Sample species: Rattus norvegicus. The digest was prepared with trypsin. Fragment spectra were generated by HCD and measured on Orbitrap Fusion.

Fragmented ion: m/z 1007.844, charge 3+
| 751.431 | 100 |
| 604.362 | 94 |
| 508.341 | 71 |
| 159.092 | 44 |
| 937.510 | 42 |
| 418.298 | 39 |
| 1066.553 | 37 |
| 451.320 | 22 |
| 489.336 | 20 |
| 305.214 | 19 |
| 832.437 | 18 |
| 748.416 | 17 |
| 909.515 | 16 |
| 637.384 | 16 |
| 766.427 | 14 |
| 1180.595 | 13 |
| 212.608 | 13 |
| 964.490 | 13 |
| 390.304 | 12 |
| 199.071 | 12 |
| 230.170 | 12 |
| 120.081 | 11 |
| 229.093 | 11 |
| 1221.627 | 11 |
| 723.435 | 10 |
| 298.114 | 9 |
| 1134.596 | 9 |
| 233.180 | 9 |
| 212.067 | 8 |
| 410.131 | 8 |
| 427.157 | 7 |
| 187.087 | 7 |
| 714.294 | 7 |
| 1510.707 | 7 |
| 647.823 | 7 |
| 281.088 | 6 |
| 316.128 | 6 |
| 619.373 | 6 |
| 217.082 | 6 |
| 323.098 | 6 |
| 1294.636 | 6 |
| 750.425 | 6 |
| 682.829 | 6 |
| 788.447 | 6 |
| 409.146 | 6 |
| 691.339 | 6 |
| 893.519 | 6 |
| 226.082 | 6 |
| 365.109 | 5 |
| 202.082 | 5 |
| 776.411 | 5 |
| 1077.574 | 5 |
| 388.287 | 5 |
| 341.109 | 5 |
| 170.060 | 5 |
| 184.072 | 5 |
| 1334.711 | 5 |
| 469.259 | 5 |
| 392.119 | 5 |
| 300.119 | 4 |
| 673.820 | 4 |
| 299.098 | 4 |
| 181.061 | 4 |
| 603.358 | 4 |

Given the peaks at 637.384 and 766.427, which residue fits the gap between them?
The peaks are 129.043 apart, matching glutamate (E) with residue mass 129.043.

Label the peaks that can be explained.
751.431 is b4, 604.362 is b3, 508.341 is y2, 159.092 is immonium W, 937.510 is b5, 418.298 is b1, 1066.553 is b6, 451.320 is y1, 489.336 is b2, 305.214 is intact tag, 748.416 is y4-18, 909.515 is a5, 637.384 is y3, 766.427 is y4, 1180.595 is b7, 964.490 is y6-64, 390.304 is a1, 199.071 is internal-SE-18, 120.081 is immonium F, 229.093 is internal-NN, 1221.627 is y9-64, 723.435 is a4, 1134.596 is y8-64, 1510.707 is b10, 316.128 is internal-WE, 619.373 is y3-18, 217.082 is internal-SE, 1294.636 is b8, 691.339 is y10-17^2, 202.082 is internal-NS, 1077.574 is y7-64, 184.072 is internal-NS-18, 1334.711 is y10-64

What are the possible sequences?
[TMTpro]-LADFWENNSEILSGLDM[Oxidation]EEGK[TMTpro]
Conf.: 0.90
Also possible: n/a

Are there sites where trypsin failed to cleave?
Count: 0.